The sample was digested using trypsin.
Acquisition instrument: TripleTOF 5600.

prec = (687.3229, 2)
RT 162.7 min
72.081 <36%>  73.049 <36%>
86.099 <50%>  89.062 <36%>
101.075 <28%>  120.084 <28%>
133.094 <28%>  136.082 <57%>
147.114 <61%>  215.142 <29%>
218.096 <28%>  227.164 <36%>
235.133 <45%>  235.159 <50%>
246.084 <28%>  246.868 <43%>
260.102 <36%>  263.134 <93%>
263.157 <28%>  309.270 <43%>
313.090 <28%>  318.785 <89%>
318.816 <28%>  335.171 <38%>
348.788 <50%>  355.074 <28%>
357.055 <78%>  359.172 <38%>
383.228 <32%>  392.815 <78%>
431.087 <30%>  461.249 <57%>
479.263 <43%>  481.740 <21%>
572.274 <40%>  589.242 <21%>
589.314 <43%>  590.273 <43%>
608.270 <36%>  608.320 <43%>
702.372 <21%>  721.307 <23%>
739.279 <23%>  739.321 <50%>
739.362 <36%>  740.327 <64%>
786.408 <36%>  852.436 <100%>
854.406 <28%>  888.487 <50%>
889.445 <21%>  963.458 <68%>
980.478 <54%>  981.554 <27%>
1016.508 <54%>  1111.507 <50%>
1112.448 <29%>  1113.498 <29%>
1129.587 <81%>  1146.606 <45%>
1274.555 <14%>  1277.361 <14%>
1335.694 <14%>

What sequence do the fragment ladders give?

The precursor appears at m/z 687.3229 with charge 2+; its neutral mass is 1372.631 Da.

y series, read from the C-terminus, beginning at water plus a proton (19.018):
y1 147.114: +128.096 = K
y(n) 479.263: +332.149 = a gap, not read here
y(n) 608.320: +129.057 = E
y(n) 739.362: +131.042 = M
y(n) 852.436: +113.074 = L/I
y(n) 980.478: +128.042 = Q
y(n) 1111.507: +131.029 = M
y(n) 1274.555: +163.048 = Y
Subtracting the last y ion from MH+: 99.08 = V

Together the steps give VYMQLME<332.149>K, with each open stretch written as its mass. Each L may be isoleucine.

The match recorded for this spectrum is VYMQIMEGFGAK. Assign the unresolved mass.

GFGA weighs 332.148, for the gap of 332.149.
Its calculated mass is 1372.652 Da, and the precursor gives 1372.631.

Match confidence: secure
Peak identities:
- 72.08: V immonium
- 86.10: L/I immonium
- 120.08: F immonium
- 147.11: y1
- 263.13: b2
- 479.26: y5
- 481.74: y9-H2O²⁺
- 590.27: y6-H2O
- 608.32: y6
- 721.31: y7-H2O
- 739.36: y7
- 852.44: y8
- 963.46: y9-NH3
- 980.48: y9
- 1111.51: y10
- 1274.56: y11